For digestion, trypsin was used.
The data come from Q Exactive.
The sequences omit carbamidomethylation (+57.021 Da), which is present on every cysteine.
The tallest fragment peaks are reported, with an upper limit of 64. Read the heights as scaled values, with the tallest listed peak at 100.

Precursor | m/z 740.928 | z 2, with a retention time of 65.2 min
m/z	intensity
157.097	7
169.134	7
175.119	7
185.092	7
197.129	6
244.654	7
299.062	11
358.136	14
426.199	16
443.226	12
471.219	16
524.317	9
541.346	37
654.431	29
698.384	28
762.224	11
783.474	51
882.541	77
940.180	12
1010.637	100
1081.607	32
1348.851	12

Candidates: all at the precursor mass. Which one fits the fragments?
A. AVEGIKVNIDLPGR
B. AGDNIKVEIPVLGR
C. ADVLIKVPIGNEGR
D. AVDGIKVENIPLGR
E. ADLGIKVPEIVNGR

Option B. In terms of matched b and y ions, the counts are 1 for A, 9 for B, 1 for C, 1 for D and 1 for E.

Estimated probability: 99%
Ion assignments: 1010.637 -> y9, 882.541 -> y8, 783.474 -> y7, 541.346 -> y5, 654.431 -> y6, 698.384 -> b7, 471.219 -> b5, 358.136 -> b4, 443.226 -> a5, 524.317 -> y5-NH3, 169.134 -> int. PV-CO, 175.119 -> y1, 197.129 -> int. PV